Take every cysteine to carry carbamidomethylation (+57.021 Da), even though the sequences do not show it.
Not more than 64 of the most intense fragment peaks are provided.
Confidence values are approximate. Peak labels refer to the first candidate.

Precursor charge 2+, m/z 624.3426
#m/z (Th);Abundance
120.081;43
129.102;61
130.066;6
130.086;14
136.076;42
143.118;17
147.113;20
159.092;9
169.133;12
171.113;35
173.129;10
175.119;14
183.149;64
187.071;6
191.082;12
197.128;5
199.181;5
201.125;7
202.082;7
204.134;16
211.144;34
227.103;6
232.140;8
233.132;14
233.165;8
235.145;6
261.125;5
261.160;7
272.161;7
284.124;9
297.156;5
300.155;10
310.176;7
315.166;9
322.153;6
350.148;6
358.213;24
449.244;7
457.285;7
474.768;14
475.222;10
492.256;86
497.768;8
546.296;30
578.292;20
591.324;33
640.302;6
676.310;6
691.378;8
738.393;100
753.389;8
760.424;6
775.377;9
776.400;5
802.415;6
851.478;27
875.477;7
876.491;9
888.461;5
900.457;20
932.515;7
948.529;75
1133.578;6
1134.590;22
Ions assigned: imm(F) 120.081; imm(Y) 136.076; a2+ 143.118; int VP-CO 169.133; b2+ 171.113; y1+ 175.119; int PI-CO 183.149; int GE 187.071; int VP 197.128; int PI 211.144; int EP 227.103; y2+ 232.140; int IF-CO 233.165; int PY 261.125; int IF 261.160; a3+ 272.161; int GEP 284.124; b3+ 300.155; int PIF 358.213; y8++ 474.768; y4+ 492.256; y5+ 591.324; y6+ 738.393; y7+ 851.478; y8+ 948.529; y10+ 1134.590
Top candidate: IGEPIFVPYGR, firm, 99%
Modified residues: none | Calculated mass: 1246.6710 Da | Bonds covered: 9 of 10 | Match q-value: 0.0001 | Measured neutral mass: 1246.671 Da | Order not shown by the fragments: P8-Y9

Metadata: Sample details: organism: Metallosphaera javensis; material: whole cells; treatment: none (host monoculture). Digestion: trypsin. Fragmentation: HCD; instrument: Orbitrap Exploris 480.